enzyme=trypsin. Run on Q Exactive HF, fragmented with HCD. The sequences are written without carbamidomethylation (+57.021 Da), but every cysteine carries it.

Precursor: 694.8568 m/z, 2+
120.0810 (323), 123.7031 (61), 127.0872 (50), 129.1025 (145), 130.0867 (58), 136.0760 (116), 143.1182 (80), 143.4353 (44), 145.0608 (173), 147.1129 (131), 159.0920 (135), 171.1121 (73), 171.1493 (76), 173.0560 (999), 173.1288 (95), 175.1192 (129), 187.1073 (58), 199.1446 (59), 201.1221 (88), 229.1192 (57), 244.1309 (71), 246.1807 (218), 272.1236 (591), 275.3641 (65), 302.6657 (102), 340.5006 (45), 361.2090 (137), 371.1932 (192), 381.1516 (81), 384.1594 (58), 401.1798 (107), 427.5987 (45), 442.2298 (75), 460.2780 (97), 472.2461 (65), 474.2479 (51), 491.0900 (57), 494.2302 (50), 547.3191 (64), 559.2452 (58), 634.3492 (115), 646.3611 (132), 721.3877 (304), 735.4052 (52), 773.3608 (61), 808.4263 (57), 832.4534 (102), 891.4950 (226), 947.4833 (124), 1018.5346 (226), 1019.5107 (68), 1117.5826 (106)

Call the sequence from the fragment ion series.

The precursor sits at m/z 694.8568 with charge 2+, so the neutral mass is 1387.699 Da.

Start at 19.018 (water plus a proton) and follow the y series from the C-terminus:
y1 147.1129: +128.0951 = K
y2 246.1807: +99.0678 = V
y3 361.2090: +115.0283 = D
y4 460.2780: +99.0690 = V
y5 646.3611: +186.0831 = W
y(n) 832.4534: +186.0923 = a gap that could be W, or S + V
y(n) 947.4833: +115.0299 = D
y(n) 1018.5346: +71.0513 = A
Delta (MH+ - last y): 370.17 = a stretch that the mass alone does not identify

b ladder as read from the N-terminus, with a proton (1.007) as the base:
b(n) 173.0560: +172.0487 = a gap that could be D + G
b(n) 272.1236: +99.0676 = V
b(n) 371.1932: +99.0696 = V
b(n) 442.2298: +71.0366 = A

Together the steps give <gap 172.0487>VVAD<gap 186.0923>WVDVK, with each open stretch written as its mass.

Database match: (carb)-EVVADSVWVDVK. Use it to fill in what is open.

172.0487 = (carb)-E (calculated 172.048)
186.0923 = SV (calculated 186.100)
Whole peptide: calculated 1387.698 Da, measured 1387.699.

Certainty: 0.90
Matched peaks: 129.1025 [y1-H2O] | 130.0867 [y1-NH3] | 143.1182 [internal VA-CO] | 145.0608 [a1] | 147.1129 [y1] | 159.0920 [imm. W] | 171.1121 [internal VA] | 171.1493 [internal VV-CO] | 173.0560 [b1] | 187.1073 [internal SV] | 199.1446 [internal VV] | 244.1309 [a2] | 246.1807 [y2] | 272.1236 [b2] | 361.2090 [y3] | 371.1932 [b3] | 401.1798 [internal WVD] | 442.2298 [b4] | 460.2780 [y4] | 474.2479 [y8^2] | 646.3611 [y5] | 832.4534 [y7] | 947.4833 [y8] | 1018.5346 [y9] | 1117.5826 [y10]